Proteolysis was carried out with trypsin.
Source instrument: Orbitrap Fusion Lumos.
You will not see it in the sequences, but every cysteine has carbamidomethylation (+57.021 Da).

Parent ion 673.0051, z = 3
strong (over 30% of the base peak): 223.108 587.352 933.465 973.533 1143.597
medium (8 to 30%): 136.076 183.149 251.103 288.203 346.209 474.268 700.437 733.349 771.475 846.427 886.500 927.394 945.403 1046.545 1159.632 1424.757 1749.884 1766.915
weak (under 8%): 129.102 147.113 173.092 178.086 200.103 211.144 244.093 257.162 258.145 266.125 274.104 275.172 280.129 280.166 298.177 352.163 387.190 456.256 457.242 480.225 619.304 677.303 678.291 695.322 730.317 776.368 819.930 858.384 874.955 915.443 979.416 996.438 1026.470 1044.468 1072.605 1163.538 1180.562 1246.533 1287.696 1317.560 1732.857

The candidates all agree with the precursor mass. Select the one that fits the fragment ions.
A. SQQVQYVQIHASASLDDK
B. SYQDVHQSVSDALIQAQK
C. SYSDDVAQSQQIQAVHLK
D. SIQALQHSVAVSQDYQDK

Final answer: B, SYQDVHQSVSDALIQAQK.

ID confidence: very strong
Identified fragments: 129.10 y1-18, 136.08 Y immonium, 147.11 y1, 200.10 int QA, 223.11 a2, 244.09 int QD, 251.10 b2, 257.16 y2-18, 258.15 y2-17, 266.13 int HQ, 274.10 int SDA, 275.17 y2, 346.21 y3, 352.16 int DVH, 387.19 int SDAL, 456.26 y4-18, 457.24 y4-17, 474.27 y4, 480.23 int QDVH, 587.35 y5, 700.44 y6, 730.32 b6, 771.48 y7, 819.93 y15^2+, 858.38 b7, 874.96 y16-18^2+, 886.50 y8, 927.39 b8-18, 945.40 b8, 973.53 y9, 1026.47 b9-18, 1044.47 b9, 1072.61 y10, 1159.63 y11, 1246.53 b11, 1287.70 y12, 1317.56 b12, 1424.76 y13, 1749.88 y16-17, 1766.92 y16